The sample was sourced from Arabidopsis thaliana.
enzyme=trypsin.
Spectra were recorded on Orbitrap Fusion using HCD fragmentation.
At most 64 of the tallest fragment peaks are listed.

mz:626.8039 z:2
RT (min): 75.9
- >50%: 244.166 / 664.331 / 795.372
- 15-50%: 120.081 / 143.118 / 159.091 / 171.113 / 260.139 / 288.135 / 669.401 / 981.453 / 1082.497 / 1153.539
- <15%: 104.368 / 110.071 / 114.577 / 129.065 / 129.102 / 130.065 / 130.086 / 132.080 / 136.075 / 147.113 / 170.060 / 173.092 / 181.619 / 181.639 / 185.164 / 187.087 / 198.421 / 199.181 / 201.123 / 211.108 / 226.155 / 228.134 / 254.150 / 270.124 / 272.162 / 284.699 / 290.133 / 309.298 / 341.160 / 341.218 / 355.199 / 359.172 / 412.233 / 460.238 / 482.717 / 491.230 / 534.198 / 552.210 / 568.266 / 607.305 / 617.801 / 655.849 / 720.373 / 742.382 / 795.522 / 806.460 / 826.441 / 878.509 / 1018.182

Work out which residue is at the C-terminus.
Lysine (K)

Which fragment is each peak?
147.113 [y1], 244.166 [y2], 460.238 [y4], 607.305 [y5], 664.331 [y6], 795.372 [y7], 981.453 [y8], 491.230 [y8++], 1082.497 [y9], 1153.539 [y10], 171.113 [b2], 272.162 [b3], 129.102 [y1-H2O], 130.086 [y1-NH3], 226.155 [y2-H2O], 355.199 [y3-H2O], 482.717 [y8-NH3++], 568.266 [y10-H2O++], 254.150 [b3-H2O], 143.118 [a2], 617.801 [precursor-H2O++], 173.092 [AT internal], 260.139 [TW-CO internal], 270.124 [TW-H2O internal], 288.135 [TW internal], 341.160 [ATW-H2O internal], 359.172 [ATW internal], 120.081 [F immonium], 159.091 [W immonium]

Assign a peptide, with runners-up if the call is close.
VATWMGFSEPK
How sure: 99%